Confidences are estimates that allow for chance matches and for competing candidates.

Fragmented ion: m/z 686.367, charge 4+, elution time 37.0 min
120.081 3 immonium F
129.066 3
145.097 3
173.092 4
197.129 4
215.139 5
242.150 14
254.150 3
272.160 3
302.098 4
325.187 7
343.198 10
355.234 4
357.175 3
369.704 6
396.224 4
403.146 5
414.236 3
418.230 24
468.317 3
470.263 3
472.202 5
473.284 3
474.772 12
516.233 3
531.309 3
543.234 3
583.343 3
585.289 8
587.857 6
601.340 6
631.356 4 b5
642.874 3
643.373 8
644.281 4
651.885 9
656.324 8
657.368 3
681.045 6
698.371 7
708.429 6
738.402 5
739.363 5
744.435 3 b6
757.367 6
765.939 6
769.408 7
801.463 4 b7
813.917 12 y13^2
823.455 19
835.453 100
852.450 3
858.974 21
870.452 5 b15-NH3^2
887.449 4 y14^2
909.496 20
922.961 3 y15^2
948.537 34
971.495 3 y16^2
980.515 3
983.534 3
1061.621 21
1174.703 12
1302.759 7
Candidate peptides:
  TRPYILGPAFPEEREEIVLNGWR, probability 90%
Modified residues: none; Molecular formula: C126H192N34O35; Calculated monoisotopic mass: 2741.4289 Da; Share of listed intensity explained: 8%; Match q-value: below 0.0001; Source protein: Alanine racemase (Amuc_2011, B2UP50); Residues the ladder does not order: T1-I5, P11-R23

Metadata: The sample under study is from Akkermansia muciniphila ATCC BAA-835. Conditions of this sample: strain: MucT (ATCC BAA-835); material: cells; medium: basal medium; treatment: vehicle control; time: 21 h. The enzyme used for digestion was trypsin. The mass spectrometer used was Orbitrap Exploris 480, with HCD as the fragmentation method.